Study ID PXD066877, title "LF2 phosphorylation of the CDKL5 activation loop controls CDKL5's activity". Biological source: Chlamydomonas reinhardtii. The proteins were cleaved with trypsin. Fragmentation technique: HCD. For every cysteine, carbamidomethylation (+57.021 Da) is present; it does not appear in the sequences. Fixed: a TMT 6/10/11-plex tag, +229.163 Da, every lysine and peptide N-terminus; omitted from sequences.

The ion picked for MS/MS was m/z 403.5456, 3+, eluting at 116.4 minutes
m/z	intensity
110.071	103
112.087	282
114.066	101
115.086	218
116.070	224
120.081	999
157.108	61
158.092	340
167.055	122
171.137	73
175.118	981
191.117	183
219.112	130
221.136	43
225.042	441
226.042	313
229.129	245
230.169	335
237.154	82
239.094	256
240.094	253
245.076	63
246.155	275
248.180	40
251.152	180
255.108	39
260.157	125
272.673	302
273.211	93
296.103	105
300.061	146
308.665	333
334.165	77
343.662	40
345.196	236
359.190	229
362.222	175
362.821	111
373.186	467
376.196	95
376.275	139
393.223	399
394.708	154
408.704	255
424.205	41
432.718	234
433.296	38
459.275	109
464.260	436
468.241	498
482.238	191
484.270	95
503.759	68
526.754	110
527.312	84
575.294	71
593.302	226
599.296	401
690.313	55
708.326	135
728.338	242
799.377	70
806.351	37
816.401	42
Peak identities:
112.087  R-17 immonium
120.081  F immonium
157.108  y1-18
158.092  y1-17
175.118  y1
191.117  int(AF-28)
219.112  int(AF)
229.129  y2-17
230.169  whole tag
245.076  int(DE)
246.155  y2
251.152  b2(2+)
308.665  b3(2+)
345.196  b1
373.186  b4(2+)
376.196  y3-17
393.223  y3
408.704  b5(2+)
424.205  y7-17(2+)
432.718  y7(2+)
464.260  y4
482.238  b6(2+)
484.270  b2-17
575.294  y5-18
593.302  y5
599.296  b3-17
690.313  y6-18
708.326  y6
728.338  b4-17
799.377  b5-17
816.401  b5
Assignment: DRDEAFAR
Confidence: 0.99
Mods: only the fixed ones
Elemental formula: C48[13C]4H82N15[15N]O17
Precursor error: +0.1 ppm
Measured neutral mass: 1207.615 Da